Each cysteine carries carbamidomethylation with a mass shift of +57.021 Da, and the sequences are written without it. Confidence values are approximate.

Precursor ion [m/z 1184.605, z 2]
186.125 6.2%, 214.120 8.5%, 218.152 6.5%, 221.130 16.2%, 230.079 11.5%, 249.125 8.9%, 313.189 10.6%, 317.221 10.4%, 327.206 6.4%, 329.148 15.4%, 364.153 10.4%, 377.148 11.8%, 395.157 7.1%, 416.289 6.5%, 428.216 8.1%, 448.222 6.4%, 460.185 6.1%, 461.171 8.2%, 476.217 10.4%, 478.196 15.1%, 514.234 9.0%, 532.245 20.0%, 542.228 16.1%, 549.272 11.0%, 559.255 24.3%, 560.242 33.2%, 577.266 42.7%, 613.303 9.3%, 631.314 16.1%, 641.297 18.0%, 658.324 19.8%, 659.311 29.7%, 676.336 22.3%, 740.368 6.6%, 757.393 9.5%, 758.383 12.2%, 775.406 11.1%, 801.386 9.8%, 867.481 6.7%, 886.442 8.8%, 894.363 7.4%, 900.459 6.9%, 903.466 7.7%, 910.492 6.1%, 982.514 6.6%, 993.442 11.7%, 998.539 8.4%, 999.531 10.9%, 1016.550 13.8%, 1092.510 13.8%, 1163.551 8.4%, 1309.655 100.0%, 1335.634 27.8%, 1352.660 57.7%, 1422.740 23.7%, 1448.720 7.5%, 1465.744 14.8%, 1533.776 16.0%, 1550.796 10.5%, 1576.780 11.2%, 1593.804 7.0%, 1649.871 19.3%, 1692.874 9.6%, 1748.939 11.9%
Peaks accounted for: 1352.66: y11 | 577.27: b5 | 560.24: b5-NH3 | 659.31: b6-NH3 | 1335.63: y11-NH3 | 559.26: b5-H2O | 676.34: b6 | 658.32: b6-H2O | 221.13: a2 | 329.15: internal DNV | 478.20: b4 | 1465.74: y12 | 1016.55: b9 | 758.38: b7-NH3 | 377.15: internal FDN | 230.08: internal DN | 1576.78: y13-NH3 | 775.41: b7 | 549.27: a5 | 313.19: internal NVV | 476.22: internal FDNV | 317.22: y3 | 364.15: b3 | 1692.87: y14 | 757.39: b7-H2O | 249.13: b2 | 886.44: b8-NH3 | 214.12: internal NV | 998.54: b9-H2O | 461.17: b4-NH3 | 428.22: internal DNVV | 903.47: b8 | 1448.72: y12-NH3 | 1593.80: y13 | 218.15: y2 | 416.29: y4 | 327.21: internal VVQ | 186.13: internal NV-CO | 460.19: b4-H2O | 910.49: y7
ID: TFDNVVVQLPETDCYK[Carbamyl]VVAK 75%

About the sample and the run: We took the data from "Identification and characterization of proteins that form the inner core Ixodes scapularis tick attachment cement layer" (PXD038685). The study covers Ixodes scapularis and Oryctolagus cuniculus. Recorded for this sample: extract: urea protein extract, trypsin digest. Protease used: trypsin. The mass spectrometer used for acquisition was Q Exactive HF.